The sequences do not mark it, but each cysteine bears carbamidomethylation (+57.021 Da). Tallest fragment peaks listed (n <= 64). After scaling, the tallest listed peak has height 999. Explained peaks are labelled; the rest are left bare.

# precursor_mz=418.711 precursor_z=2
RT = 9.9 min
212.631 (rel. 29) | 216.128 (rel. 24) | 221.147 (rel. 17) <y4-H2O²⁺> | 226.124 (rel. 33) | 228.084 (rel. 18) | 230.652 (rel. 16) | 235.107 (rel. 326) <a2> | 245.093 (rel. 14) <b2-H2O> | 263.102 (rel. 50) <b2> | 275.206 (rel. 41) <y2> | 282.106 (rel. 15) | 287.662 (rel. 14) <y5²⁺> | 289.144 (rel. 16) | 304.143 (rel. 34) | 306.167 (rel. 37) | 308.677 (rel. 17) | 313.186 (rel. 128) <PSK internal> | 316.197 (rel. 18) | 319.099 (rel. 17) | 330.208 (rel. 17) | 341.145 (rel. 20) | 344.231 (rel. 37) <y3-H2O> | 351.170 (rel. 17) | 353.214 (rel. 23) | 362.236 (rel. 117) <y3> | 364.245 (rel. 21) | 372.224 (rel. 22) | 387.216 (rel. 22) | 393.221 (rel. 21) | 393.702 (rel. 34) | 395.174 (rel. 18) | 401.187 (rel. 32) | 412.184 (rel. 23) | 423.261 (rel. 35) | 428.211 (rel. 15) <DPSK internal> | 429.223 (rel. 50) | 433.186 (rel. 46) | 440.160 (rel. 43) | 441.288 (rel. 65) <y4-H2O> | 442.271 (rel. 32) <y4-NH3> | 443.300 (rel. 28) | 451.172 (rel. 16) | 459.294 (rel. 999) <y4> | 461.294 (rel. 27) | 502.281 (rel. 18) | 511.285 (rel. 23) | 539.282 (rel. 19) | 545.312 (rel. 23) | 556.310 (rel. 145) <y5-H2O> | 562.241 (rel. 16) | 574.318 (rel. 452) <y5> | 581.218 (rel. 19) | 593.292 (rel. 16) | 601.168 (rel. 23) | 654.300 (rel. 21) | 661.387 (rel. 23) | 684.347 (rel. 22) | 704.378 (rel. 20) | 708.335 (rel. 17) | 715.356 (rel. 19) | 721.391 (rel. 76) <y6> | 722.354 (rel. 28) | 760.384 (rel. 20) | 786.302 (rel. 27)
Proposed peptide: DFDPSKK
Match confidence: firm
Elemental formula: C37H57N9O13; Cleavages seen: 5 of 6; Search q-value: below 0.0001; Neutral mass: 835.407 Da; Stretches of unproven order: none

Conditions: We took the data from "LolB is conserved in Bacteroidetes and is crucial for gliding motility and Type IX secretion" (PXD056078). Organism(s): Flavobacterium johnsoniae. Protein digestion was performed with trypsin. The instrument used was timsTOF Pro.